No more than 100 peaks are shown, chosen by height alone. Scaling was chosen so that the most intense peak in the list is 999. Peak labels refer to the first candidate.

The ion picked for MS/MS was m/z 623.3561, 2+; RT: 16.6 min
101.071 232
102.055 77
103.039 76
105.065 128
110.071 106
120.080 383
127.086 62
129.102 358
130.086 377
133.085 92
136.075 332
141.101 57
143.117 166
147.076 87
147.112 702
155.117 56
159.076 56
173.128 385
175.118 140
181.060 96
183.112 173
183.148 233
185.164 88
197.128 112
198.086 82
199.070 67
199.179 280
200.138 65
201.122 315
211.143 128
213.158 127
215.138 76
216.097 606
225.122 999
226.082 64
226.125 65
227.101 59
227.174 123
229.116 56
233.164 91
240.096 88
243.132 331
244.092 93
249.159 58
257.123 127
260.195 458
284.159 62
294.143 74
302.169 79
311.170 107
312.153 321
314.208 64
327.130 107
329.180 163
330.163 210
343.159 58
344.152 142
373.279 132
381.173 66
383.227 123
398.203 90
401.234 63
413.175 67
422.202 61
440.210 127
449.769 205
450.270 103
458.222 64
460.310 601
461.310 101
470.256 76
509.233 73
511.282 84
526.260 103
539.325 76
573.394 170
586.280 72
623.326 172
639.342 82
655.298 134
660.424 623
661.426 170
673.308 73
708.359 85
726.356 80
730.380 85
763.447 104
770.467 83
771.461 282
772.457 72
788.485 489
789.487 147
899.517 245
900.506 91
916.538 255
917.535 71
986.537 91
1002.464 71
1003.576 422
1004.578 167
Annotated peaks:
ion	m/z
imm Q	101.071
a1+	102.055
y1-H2O+	129.102
y1-NH3+	130.086
y1+	147.112
internal-LS-CO	173.128
internal-LS-H2O	183.112
internal-SQ-H2O	198.086
internal-II-CO	199.179
internal-LS	201.122
a2+	215.138
internal-SQ	216.097
b2-H2O+	225.122
b2-H2O+ 13C	226.125
internal-II	227.174
b2+	243.132
internal-QQ	257.123
y2+	260.195
a3+	302.169
internal-LSQ-H2O	311.170
b3-H2O+	312.153
internal-ISI	314.208
internal-LSQ	329.180
b3+	330.163
internal-SQQ	344.152
y3+	373.279
internal-SISI	401.234
b4-H2O+	440.210
y8-H2O++	449.769
y8-H2O++ 13C	450.270
b4+	458.222
y4+	460.310
y4+ 13C	461.310
y5+	573.394
b5+	586.280
b6-H2O+	655.298
y6+	660.424
y6+ 13C	661.426
b6+	673.308
y7-H2O+	770.467
y7-NH3+	771.461
y7+	788.485
y7+ 13C	789.487
y8-NH3+	899.517
y8+	916.538
y8+ 13C	917.535
y9-NH3+	986.537
y9+	1003.576
y9+ 13C	1004.578
Shortlist:
#1 (ac)-SLSQQSISIIK [0.99]
Modifications: acetylation on the N-terminus; Precursor error: +0.0 ppm; Cleavages seen: 9 of 10; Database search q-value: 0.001; From protein: Flavohemoprotein A (fhbA, Q9UAG7); Taxon: Dictyostelium discoideum; Residues the ladder does not order: S1-L2

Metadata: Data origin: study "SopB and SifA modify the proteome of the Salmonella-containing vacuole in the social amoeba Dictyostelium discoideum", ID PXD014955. Species listed for the study: Dictyostelium discoideum and Salmonella enterica subsp. enterica serovar Typhimurium str. 14028S. Conditions of this sample: fraction: gel slice 6. The peptides come from proteins digested with trypsin. Measured on Q Exactive (HCD).